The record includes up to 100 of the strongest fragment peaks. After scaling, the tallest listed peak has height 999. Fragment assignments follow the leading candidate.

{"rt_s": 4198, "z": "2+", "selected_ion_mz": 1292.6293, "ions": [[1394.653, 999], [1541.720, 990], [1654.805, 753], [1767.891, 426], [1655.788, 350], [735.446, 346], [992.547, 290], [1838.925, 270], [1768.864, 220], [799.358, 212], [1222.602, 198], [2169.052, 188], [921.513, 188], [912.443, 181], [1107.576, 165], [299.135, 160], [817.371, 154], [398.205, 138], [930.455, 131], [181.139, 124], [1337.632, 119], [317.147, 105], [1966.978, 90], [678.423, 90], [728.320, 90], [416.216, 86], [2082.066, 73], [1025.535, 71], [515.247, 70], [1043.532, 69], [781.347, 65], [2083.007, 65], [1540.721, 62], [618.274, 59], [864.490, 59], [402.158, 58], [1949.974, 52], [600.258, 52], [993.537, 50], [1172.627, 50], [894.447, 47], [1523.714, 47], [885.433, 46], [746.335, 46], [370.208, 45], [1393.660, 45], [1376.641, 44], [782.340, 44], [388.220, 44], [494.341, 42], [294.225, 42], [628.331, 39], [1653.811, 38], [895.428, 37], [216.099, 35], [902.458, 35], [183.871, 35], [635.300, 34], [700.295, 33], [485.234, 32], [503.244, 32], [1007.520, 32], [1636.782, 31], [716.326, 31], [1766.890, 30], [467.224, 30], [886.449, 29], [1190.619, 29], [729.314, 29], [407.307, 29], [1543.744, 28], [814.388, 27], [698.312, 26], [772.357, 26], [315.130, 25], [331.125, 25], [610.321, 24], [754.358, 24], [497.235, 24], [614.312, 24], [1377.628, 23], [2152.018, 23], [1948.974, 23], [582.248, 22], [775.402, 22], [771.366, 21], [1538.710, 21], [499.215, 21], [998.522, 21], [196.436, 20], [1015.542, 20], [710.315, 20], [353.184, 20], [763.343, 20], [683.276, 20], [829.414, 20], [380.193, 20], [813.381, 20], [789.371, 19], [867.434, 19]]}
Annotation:
| m/z | ion |
|---|---|
| 181.139 | y1 +R[Label:13C(6)] |
| 294.225 | y2 +I |
| 407.307 | y3 +L |
| 494.341 | y4 +S |
| 678.423 | y6 +PS |
| 735.446 | y7 +G |
| 864.490 | y8 +E |
| 921.513 | y9 +G |
| 992.547 | y10 +A |
| 1107.576 | y11 +D |
| 1222.602 | y12 +D |
| 1337.632 | y13 +D |
| 1394.653 | y14 +G |
| 1541.720 | y15 +F |
| 771.366 | y15 2+ |
| 1654.805 | y16 +L |
| 1767.891 | y17 +L |
| 1838.925 | y18 +A |
| 1966.978 | y19 +Q |
| 2169.052 | y21 +SD |
| 216.099 | b3 +TGG |
| 317.147 | b4 +T |
| 416.216 | b5 +V |
| 503.244 | b6 +S |
| 618.274 | b7 +D |
| 746.335 | b8 +Q |
| 817.371 | b9 +A |
| 930.455 | b10 +L |
| 1043.532 | b11 +L |
| 1190.619 | b12 +F |
| 1376.641 | y14-H2O |
| 1377.628 | y14-NH3 |
| 1523.714 | y15-H2O |
| 1636.782 | y16-H2O |
| 1948.974 | y19-H2O |
| 1949.974 | y19-NH3 |
| 2152.018 | y21-NH3 |
| 299.135 | b4-H2O |
| 398.205 | b5-H2O |
| 485.234 | b6-H2O |
| 600.258 | b7-H2O |
| 728.320 | b8-H2O |
| 729.314 | b8-NH3 |
| 799.358 | b9-H2O |
| 912.443 | b10-H2O |
| 1025.535 | b11-H2O |
| 388.220 | a5 |
| 789.371 | a9 |
| 902.458 | a10 |
| 1015.542 | a11 |
| 315.130 | internal DQA |
| 331.125 | internal SDQ |
Proposed sequence: TGGTVSDQALLFGDDDAGEGPSSLIR[Label:13C(6)]
Reliability: 99%
PTMs: a heavy SILAC label on R26 | Theoretical neutral mass: 2583.2396 Da | Bond coverage: 22 of 25 | Order not shown by the fragments: T1-G3, P21-S22

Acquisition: The sample analysed here came from Homo sapiens. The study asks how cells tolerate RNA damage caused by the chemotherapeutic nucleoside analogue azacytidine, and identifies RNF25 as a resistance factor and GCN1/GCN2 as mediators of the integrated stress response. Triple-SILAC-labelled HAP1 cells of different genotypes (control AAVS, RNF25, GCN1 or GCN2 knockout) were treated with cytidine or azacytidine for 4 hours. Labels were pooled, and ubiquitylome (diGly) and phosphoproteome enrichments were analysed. Sample details: strain: HAP1; material: cells; dose: 5 µM; time: 4 hours; extract: diGly (ubiquitin remnant) peptide enrichment. Peptides were generated by digestion with trypsin. Spectra were recorded on Q Exactive Plus using HCD fragmentation.